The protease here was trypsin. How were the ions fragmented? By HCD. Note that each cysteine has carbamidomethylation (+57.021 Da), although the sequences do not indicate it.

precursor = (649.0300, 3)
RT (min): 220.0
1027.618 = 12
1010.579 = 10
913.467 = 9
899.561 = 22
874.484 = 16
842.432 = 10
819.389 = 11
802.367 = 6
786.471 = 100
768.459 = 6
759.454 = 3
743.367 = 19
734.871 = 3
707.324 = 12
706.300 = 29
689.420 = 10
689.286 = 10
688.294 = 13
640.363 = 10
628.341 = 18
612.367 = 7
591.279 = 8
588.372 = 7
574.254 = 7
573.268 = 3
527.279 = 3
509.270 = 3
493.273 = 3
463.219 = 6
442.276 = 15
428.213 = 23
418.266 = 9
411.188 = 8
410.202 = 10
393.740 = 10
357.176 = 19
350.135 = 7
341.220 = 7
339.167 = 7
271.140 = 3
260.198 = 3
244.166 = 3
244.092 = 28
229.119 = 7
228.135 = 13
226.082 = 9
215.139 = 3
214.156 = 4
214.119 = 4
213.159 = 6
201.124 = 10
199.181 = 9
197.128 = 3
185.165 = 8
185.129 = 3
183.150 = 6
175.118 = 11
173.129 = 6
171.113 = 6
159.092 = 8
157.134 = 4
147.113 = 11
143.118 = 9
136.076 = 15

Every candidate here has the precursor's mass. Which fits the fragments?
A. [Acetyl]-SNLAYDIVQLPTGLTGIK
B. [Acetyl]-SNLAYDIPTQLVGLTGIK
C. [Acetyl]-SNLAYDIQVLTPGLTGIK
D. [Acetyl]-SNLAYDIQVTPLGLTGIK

A
The b and y ion matches total 15 for A, 10 for B, 13 for C and 11 for D.

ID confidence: confident, 99%
Fragment matches: 786.471 [y(8)]; 706.300 [b(6)]; 244.092 [b(2)]; 428.213 [b(4)]; 899.561 [y(9)]; 357.176 [b(3)]; 136.076 [Imm-Y]; 228.135 [int(NL)]; 688.294 [b(6)-18]; 1027.618 [y(10)]; 147.113 [y(1)]; 819.389 [b(7)]; 689.420 [y(7)]; 201.124 [y(4)-17^2]; 689.286 [b(6)-17]; 393.740 [y(8)^2]; 1010.579 [y(10)-17]; 410.202 [b(4)-18]; 226.082 [b(2)-18]; 143.118 [int(GL-28)]; 418.266 [y(4)]; 591.279 [b(5)]; 185.165 [int(IV-28)]; 411.188 [b(4)-17]; 341.220 [int(IVQ)]; 350.135 [int(AYD)]; 229.119 [int(DI)]; 588.372 [y(6)]; 339.167 [b(3)-18]; 574.254 [b(5)-17]; 171.113 [int(GL)]; 802.367 [b(7)-17]; 463.219 [int(LAYD)]; 768.459 [y(8)-18]; 213.159 [int(IV)]; 157.134 [int(LA-28)]; 185.129 [int(LA)]; 573.268 [b(5)-18]; 260.198 [y(2)]; 527.279 [int(PTGLTG)]; 197.128 [int(LT-18)]; 215.139 [int(LT)]